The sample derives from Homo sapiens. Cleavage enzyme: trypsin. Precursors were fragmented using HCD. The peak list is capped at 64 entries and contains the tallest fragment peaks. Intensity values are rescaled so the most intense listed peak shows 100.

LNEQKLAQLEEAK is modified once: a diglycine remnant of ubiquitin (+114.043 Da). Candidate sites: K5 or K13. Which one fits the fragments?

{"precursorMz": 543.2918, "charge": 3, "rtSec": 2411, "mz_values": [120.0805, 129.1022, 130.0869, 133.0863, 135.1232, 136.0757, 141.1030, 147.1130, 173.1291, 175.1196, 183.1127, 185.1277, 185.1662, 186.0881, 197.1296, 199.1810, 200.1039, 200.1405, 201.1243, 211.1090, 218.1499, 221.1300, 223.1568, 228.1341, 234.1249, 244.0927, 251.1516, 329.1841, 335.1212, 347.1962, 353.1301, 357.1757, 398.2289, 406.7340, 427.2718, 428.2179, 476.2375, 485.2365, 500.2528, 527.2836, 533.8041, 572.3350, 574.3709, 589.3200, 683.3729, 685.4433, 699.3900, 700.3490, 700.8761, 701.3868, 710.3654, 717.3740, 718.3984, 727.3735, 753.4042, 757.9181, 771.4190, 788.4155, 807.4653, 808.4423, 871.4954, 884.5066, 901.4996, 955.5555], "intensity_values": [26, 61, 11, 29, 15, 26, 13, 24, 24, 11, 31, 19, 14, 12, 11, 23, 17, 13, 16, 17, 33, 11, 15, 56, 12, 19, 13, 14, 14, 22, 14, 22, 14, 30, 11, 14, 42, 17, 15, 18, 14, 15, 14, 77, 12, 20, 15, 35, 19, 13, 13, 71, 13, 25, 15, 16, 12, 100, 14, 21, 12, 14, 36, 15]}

With the modification at K5, the peptide reads LNEQK(+114.04)LAQLEEAK. The assignment to K5 agrees with y5 at 589.3200, y6 at 717.3740 and y7 at 788.4155, while the assignment to K13 does not.

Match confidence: 99%
Annotation:
147.1130,y1
218.1499,y2
347.1962,y3
476.2375,y4
589.3200,y5
717.3740,y6
788.4155,y7
901.4996,y8
700.8761,y11^2
228.1341,b2
357.1757,b3
485.2365,b4
727.3735,b5
129.1022,y1-H2O
130.0869,y1-NH3
201.1243,y2-NH3
700.3490,y6-NH3
211.1090,b2-NH3
200.1405,a2
329.1841,a3
185.1277,internal LA
200.1039,internal AQ
244.0927,internal NE
427.2718,internal K(+114.04)LA
500.2528,internal EQK(+114.04)
701.3868,y11^2 13C